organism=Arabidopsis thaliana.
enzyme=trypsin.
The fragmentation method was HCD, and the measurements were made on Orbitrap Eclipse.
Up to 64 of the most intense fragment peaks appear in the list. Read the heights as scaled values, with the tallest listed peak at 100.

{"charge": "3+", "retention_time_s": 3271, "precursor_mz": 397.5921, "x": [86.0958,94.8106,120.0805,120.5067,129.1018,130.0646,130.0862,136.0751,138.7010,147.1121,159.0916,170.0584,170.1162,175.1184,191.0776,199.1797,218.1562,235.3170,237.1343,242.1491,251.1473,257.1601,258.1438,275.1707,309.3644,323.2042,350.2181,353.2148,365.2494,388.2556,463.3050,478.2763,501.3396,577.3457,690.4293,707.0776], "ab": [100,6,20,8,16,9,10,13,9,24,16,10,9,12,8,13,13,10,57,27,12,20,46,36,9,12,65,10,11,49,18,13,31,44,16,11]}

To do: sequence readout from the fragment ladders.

Given a precursor m/z of 397.5921 and a charge of 3+, the neutral mass equals 1189.754 Da.

Take water plus a proton (19.018) as the start and read the y series from the C-terminus:
y1 147.1121: +128.0943 = K
y2 275.1707: +128.0586 = Q
y3 388.2556: +113.0849 = L/I
y4 501.3396: +113.0840 = L/I
Remaining mass between the last y ion and MH+: 689.42 = a stretch of undetermined residues

With a proton (1.007) as the starting point, the b ladder from the N-terminus reads:
b2 237.1343: +236.1270 = tentatively H + V, order unknown
b3 350.2181: +113.0838 = L/I
b4 463.3050: +113.0869 = L/I
b5 577.3457: +114.0407 = N
b6 690.4293: +113.0836 = L/I

Reading, N- to C-terminus: <gap 236.1270>LLNLLLQK (unresolved stretches are given as masses). L = Leu or Ile.

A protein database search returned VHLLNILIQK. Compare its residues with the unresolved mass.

Gap 236.1270 -> VH (236.127)
The whole peptide comes to 1189.755 Da, against 1189.754 measured.

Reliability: almost certain, 99%
Assignments: 86.10 = L/I immonium, 129.10 = y1-H2O, 130.09 = y1-NH3, 147.11 = y1, 237.13 = b2, 242.15 = IQ internal, 257.16 = y2-H2O, 258.14 = y2-NH3, 275.17 = y2, 350.22 = b3, 388.26 = y3, 463.31 = b4, 478.28 = HLLN internal, 501.34 = y4, 577.35 = b5, 690.43 = b6